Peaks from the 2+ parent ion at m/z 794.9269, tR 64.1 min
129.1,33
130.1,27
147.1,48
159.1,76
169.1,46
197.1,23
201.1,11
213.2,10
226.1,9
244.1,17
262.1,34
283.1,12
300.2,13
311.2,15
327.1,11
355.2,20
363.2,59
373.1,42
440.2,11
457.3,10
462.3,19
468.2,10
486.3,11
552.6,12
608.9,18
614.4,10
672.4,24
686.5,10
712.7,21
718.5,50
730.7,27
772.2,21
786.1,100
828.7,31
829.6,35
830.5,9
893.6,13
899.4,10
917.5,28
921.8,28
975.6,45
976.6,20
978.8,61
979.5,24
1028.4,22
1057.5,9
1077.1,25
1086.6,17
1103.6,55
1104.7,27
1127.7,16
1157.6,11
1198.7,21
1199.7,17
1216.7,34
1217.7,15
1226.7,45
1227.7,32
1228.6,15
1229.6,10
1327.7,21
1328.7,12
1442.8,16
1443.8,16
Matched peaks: {"129.1": "y1-H2O", "147.1": "y1", "169.1": "b2-H2O", "244.1": "y2-H2O", "262.1": "y2", "355.2": "b3-H2O", "363.2": "y3", "373.1": "b3", "462.3": "y4", "468.2": "b4-H2O", "486.3": "b4", "552.6": "y9++", "608.9": "y10++", "614.4": "b5", "672.4": "y6", "730.7": "y12++", "786.1": "prec-H2O++", "828.7": "y7", "899.4": "b7-H2O", "917.5": "b7", "975.6": "y8", "976.6": "y8 isotope", "1086.6": "y9-NH3", "1103.6": "y9", "1104.7": "y9 isotope", "1127.7": "b9", "1198.7": "y10-H2O or a10", "1216.7": "y10", "1217.7": "y10 isotope", "1226.7": "b10", "1227.7": "b10 isotope", "1327.7": "b11", "1328.7": "b11 isotope", "1442.8": "b12", "1443.8": "b12 isotope"}
Ranked matches:
* EGWLQFRPLVTDK	confident, 99%
Modifications: none; Error: -1.1 ppm; Explained intensity: 62%; Bond coverage: 10 of 12; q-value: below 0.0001; Source protein: Rho GTPase-activating protein 21 (Arhgap21, Q6DFV3); Location: 929-941

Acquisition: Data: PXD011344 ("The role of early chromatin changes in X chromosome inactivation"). Material from Mus musculus was analysed. Conditions of this sample: strain: TX1072 female embryonic stem cell line or derived clone; material: embryonic stem cell nuclear extract; extract: anti-FLAG immunoprecipitation, on-bead digest. The digesting enzyme was trypsin. Fragmentation by HCD; spectra measured on Orbitrap Fusion. Fragment tolerance: 0.5 m/z.